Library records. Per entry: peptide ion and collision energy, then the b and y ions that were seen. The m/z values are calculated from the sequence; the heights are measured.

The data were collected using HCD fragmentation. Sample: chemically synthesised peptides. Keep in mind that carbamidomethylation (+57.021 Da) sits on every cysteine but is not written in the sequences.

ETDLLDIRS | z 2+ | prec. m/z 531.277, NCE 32
231.098 0.06 b2
262.151 0.12 y2
346.124 0.11 b3
375.235 1.00 y3
459.209 0.03 b4
490.262 0.95 y4
603.346 0.78 y5
716.430 0.28 y6
831.457 0.45 y7
932.505 0.06 y8

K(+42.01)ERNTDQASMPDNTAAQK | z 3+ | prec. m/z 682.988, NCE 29
147.113 0.02 y1
275.171 0.01 y2
346.208 0.02 y3
393.691 0.08 b6^2
417.246 0.04 y4
422.712 0.44 y8^2
457.720 0.29 b7^2
488.232 0.06 y9^2
493.239 0.17 b8^2
518.293 0.01 y5
536.755 0.15 b9^2
632.336 0.07 y6
671.347 0.04 b5
747.363 0.07 y7
786.374 0.20 b6
844.416 1.00 y8
914.433 0.07 b7
975.456 0.12 y9
985.470 0.07 b8
1062.488 0.14 y10
1072.502 0.15 b9
1133.526 0.06 y11
1203.542 0.14 b10

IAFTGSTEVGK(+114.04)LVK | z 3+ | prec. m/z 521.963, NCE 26
147.113 0.18 y1
185.128 0.55 b2
246.181 0.11 y2
301.205 0.01 y4^2
329.716 0.04 y5^2
332.197 0.05 b3
359.265 0.09 y3
379.250 0.14 y6^2
433.245 0.04 b4
443.771 0.02 y7^2
490.266 0.02 b5
494.295 0.05 y8^2
537.811 0.05 y9^2
566.322 0.20 y10^2
577.298 0.02 b6
601.403 0.08 y4
603.312 0.01 b11^2
616.846 0.42 y11^2
658.425 0.69 y5
659.854 0.01 b12^2
678.346 0.02 b7
690.380 1.00 y12^2
725.899 0.47 y13^2
757.493 0.33 y6
807.388 0.10 b8
886.536 0.12 y7
987.583 0.09 y8
1074.615 0.04 y9
1131.637 0.13 y10
1232.684 0.03 y11

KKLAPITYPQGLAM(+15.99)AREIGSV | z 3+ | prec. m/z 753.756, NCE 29
118.086 0.18 y1
129.102 0.13 b2^2
205.118 0.25 y2
257.197 0.11 b2
262.140 0.10 y3
269.689 0.01 b5^2
326.231 0.01 b6^2
370.281 0.07 b3
375.224 0.03 y4
376.755 0.08 b7^2
441.318 0.34 b4
458.287 0.18 b8^2
504.266 0.01 y5
506.813 0.08 b9^2
531.784 0.02 y10^2
538.371 0.06 b5
560.295 0.02 y11^2
570.842 0.11 b10^2
599.353 0.17 b11^2
624.324 0.04 y12^2
651.455 0.15 b6
660.367 0.14 y6
672.851 1.00 y13^2
691.414 0.08 b13^2
731.405 0.25 y7
752.503 0.31 b7
754.382 0.23 y14^2
764.931 0.04 b14^2
800.450 0.01 b15^2
878.440 0.32 y8
909.975 0.04 y17^2
915.566 0.77 b8
943.022 0.10 b17^2
945.493 0.02 y18^2
949.477 0.48 y9
999.564 0.16 b18^2
1028.075 0.10 b19^2
1062.561 0.14 y10
1071.591 0.08 b20^2
1119.583 0.40 y11
1140.678 0.06 b10
1197.699 0.05 b11
1247.641 0.08 y12
1310.783 0.02 b12
1344.694 0.10 y13

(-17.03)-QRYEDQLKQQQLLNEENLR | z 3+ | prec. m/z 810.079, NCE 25
175.119 0.19 y1
268.140 0.19 b2
288.203 0.08 y2
402.170 0.02 b6^2
402.246 0.19 y3
431.204 0.05 b3
444.233 0.02 y7^2
522.759 0.01 b8^2
531.289 0.31 y4
560.246 0.15 b4
564.804 0.03 y9^2
586.788 0.45 b9^2
628.833 0.06 y10^2
650.818 0.38 b10^2
660.331 0.28 y5
675.273 0.75 b5
692.863 0.14 y11^2
714.847 0.35 b11^2
756.910 0.33 y12^2
771.389 0.43 b12^2
774.374 1.00 y6
803.332 0.36 b6
813.452 0.11 y13^2
827.931 0.32 b13^2
877.481 0.39 y14^2
884.952 0.10 b14^2
887.458 0.93 y7
916.416 0.81 b7
934.995 0.06 y15^2
949.474 0.07 b15^2
1000.542 0.49 y8
1044.511 0.37 b8
1071.016 0.03 b17^2
1081.048 0.07 y17^2
1127.559 0.04 b18^2
1128.601 0.33 y9
1172.569 0.08 b9
1256.659 0.24 y10
1300.628 0.03 b10
1384.718 0.19 y11
1512.813 0.02 y12

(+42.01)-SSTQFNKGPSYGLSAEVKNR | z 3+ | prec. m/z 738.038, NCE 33
175.119 0.14 y1
217.082 0.01 b2
258.666 0.05 y4^2
289.162 0.14 y2
318.130 0.15 b3
323.188 0.04 y5^2
358.706 0.16 y6^2
402.222 0.37 y7^2
417.257 0.27 y3
446.188 0.14 b4
446.712 0.02 b8^2
458.764 0.10 y8^2
487.275 0.14 y9^2
495.238 0.01 b9^2
516.325 0.37 y4
538.754 0.02 b10^2
568.807 0.10 y10^2
593.257 0.10 b5
612.323 0.02 y11^2
645.368 0.40 y5
648.796 0.04 b12^2
660.849 0.12 y12^2
689.360 0.24 y13^2
705.338 0.03 b13^2
707.299 0.02 b6
716.405 0.49 y6
748.854 0.01 b14^2
753.407 0.19 y14^2
803.437 1.00 y7
810.429 0.19 y15^2
835.394 0.02 b7
883.963 0.24 y16^2
892.416 0.14 b8
916.521 0.16 y8
947.992 0.07 y17^2
973.543 0.44 y9
998.516 0.04 y18^2
1042.032 0.01 y19^2
1076.501 0.06 b10
1136.606 0.09 y10
1223.638 0.06 y11
1296.585 0.04 b12
1320.691 0.11 y12
1377.712 0.16 y13

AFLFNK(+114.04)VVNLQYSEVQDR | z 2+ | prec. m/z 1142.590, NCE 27
175.119 0.18 y1
219.113 0.13 b2
332.197 0.19 b3
418.204 0.23 y3
517.273 0.19 y4
593.308 0.11 b5
646.315 0.13 y5
733.348 0.39 y6
835.446 0.35 b6
896.411 0.42 y7
903.461 0.24 y14^2
934.515 0.40 b7
976.995 0.21 y15^2
1024.469 0.70 y8
1033.583 0.44 b8
1137.553 0.42 y9
1251.596 1.00 y10
1350.665 0.93 y11
1388.769 0.14 b11
1449.733 0.62 y12
1691.871 0.14 y13

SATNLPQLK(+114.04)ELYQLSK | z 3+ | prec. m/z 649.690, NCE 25
147.113 0.02 y1
159.076 0.14 b2
234.145 0.05 y2
260.124 0.05 b3
347.229 0.03 y3
374.167 0.03 b4
475.287 0.04 y4
487.251 0.10 b5
561.811 0.10 y8^2
618.353 0.07 y9^2
638.351 0.17 y5
655.359 0.01 b11^2
682.383 0.02 y10^2
712.362 0.01 b7
730.909 1.00 y11^2
751.435 0.10 y6
787.451 0.20 y12^2
825.446 0.02 b8
844.473 0.14 y13^2
880.477 0.16 y7
894.996 0.39 y14^2
930.515 0.02 y15^2
1122.615 0.04 y8
1235.699 0.02 y9
1460.811 0.03 y11

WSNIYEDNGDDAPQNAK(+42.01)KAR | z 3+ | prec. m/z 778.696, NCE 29
175.119 0.07 y1
246.156 0.09 y2
274.119 0.14 b2
374.251 0.09 y3
388.162 0.24 b3
477.778 0.29 y8^2
501.246 0.08 b4
513.296 0.12 y9^2
544.357 0.08 y4
570.810 0.10 y10^2
615.394 0.10 y5
628.323 0.02 y11^2
656.834 0.11 y12^2
664.309 0.01 b5
713.855 0.22 y13^2
729.437 0.13 y6
771.369 0.32 y14^2
835.890 0.33 y15^2
857.495 0.06 y7
917.422 1.00 y16^2
954.548 0.54 y8
973.964 0.16 y17^2
1025.585 0.21 y9
1030.985 0.18 y18^2
1074.501 0.23 y19^2
1080.485 0.01 b19^2
1140.612 0.09 y10
1312.660 0.06 y12
1426.703 0.02 y13
1541.730 0.02 y14

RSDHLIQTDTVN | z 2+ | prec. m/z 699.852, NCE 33
133.061 0.26 y1
232.129 0.18 y2
244.140 0.03 b2
333.177 0.03 y3
359.167 0.25 b3
361.701 0.12 b6^2
425.730 0.64 b7^2
476.254 0.18 b8^2
496.226 0.26 b4
533.767 1.00 b9^2
549.251 0.03 y5
584.291 0.51 b10^2
609.310 0.50 b5
633.826 0.04 b11^2
677.310 0.03 y6
722.394 0.82 b6
850.453 0.35 b7
951.501 0.06 b8
1066.528 0.26 b9
1167.575 0.14 b10
1266.644 0.04 b11

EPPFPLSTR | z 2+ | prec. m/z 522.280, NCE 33
175.119 0.03 y1
227.103 0.04 b2
276.167 0.03 y2
287.171 0.12 y5^2
360.706 0.02 y6^2
363.199 0.10 y3
409.232 0.06 y7^2
457.758 0.12 y8^2
476.283 0.05 y4
573.336 1.00 y5
720.404 0.10 y6
817.457 0.51 y7

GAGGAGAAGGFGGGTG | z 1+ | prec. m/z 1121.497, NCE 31
177.087 0.04 y2
186.087 0.07 b3
234.108 0.03 y3
243.109 0.12 b4
314.146 0.37 b5
348.151 0.30 y5
371.167 0.24 b6
442.204 0.35 b7
495.220 0.92 y6
513.242 0.24 b8
552.241 0.63 y7
570.263 0.15 b9
609.263 1.00 y8
627.284 0.22 b10
680.300 0.55 y9
751.337 0.10 y10
774.353 0.22 b11
808.358 0.22 y11
831.374 0.10 b12
879.396 0.07 y12
888.396 0.08 b13
936.417 0.06 y13
945.417 0.06 b14
993.438 0.14 y14
1046.465 0.07 b15